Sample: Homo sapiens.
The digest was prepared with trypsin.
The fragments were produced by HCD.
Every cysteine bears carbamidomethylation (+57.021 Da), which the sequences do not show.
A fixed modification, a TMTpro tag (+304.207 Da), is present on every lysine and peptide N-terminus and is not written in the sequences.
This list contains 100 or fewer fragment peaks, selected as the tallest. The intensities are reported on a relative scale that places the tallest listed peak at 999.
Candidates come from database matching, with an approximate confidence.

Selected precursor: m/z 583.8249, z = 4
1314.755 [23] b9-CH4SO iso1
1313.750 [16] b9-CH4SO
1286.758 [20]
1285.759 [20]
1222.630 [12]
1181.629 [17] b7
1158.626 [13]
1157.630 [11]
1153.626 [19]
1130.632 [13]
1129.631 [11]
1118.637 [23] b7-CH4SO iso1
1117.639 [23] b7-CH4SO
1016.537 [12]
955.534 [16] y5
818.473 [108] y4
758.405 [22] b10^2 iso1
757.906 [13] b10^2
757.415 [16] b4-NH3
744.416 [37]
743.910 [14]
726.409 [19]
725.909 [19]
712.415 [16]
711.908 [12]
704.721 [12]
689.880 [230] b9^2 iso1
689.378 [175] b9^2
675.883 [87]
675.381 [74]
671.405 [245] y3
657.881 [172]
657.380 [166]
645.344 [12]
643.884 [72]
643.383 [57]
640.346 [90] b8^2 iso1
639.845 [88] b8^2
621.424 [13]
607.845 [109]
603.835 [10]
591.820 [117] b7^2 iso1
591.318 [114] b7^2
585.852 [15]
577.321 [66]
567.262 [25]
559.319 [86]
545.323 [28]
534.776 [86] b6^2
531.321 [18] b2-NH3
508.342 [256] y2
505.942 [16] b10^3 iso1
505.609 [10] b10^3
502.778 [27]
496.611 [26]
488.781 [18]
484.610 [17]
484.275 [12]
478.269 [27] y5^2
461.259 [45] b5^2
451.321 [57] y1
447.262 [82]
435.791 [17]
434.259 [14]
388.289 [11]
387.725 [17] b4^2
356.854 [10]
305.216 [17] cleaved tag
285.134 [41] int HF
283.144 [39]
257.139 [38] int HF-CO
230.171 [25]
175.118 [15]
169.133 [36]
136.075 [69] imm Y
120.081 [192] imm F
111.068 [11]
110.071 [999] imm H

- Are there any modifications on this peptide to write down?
  Yes - oxidation on M6.

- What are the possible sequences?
  SRPEFM[Oxidation]LPVHFYGK (prob. 99%)

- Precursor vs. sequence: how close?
  The calculated m/z is 583.8246, so the error is +0.4 ppm.

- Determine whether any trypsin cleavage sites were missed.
  Missed sites: 0.